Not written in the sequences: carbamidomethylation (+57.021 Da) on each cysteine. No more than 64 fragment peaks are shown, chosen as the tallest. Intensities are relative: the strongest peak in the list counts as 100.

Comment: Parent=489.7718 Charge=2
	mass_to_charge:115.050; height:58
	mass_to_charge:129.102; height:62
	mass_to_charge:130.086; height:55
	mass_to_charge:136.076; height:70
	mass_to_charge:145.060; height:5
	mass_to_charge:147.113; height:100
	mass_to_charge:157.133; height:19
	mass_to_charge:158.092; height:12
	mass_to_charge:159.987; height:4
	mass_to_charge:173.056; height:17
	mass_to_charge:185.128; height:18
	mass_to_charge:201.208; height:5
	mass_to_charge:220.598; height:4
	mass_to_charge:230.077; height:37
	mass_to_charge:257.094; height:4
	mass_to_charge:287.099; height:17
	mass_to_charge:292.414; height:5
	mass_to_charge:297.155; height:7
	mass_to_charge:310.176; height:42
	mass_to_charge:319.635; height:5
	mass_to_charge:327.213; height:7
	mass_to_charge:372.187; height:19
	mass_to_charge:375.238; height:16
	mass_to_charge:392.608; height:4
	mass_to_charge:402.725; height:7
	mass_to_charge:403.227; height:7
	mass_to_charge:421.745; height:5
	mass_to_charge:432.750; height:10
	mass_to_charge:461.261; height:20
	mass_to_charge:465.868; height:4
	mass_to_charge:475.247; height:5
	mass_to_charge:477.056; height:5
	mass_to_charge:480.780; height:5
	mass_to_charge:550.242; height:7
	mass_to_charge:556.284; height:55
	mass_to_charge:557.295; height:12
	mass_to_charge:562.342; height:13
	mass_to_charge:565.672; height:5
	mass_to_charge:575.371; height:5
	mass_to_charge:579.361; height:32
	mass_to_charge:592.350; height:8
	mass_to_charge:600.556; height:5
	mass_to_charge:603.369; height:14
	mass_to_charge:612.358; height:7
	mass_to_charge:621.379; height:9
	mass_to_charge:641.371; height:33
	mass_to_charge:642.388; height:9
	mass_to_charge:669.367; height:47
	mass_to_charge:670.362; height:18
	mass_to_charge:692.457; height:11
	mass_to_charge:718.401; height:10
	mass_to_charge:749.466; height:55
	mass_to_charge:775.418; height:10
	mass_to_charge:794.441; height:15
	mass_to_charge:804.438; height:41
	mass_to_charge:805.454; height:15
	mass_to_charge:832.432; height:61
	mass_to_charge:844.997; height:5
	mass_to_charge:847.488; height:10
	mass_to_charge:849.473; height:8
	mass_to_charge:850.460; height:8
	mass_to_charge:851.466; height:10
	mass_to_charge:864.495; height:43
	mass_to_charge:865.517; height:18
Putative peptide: GGDGIRIYK
Confidence: 0.90
Could also be: none in contention
Formula: C43H71N13O13
Error: -0.4 ppm
Share of listed intensity explained: 70%
Measured neutral mass: 977.529 Da
Stretches of unproven order: none
Peak labels:
| m/z | ion |
|---|---|
| 115.050 | b2 |
| 129.102 | y1-18 |
| 130.086 | y1-17 |
| 136.076 | immonium Y |
| 145.060 | int. GD-28 |
| 147.113 | y1 |
| 173.056 | int. GD |
| 230.077 | b3 |
| 287.099 | b4 |
| 310.176 | y2 |
| 327.213 | int. GIR |
| 375.238 | y6^2 |
| 432.750 | y7^2 |
| 461.261 | y8^2 |
| 556.284 | b6 |
| 579.361 | y4 |
| 641.371 | a7 |
| 669.367 | b7 |
| 749.466 | y6 |
| 804.438 | a8 |
| 832.432 | b8 |
| 864.495 | y7 |

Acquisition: The sample originates from Homo sapiens. The proteins had been digested by trypsin. Fragmentation = HCD.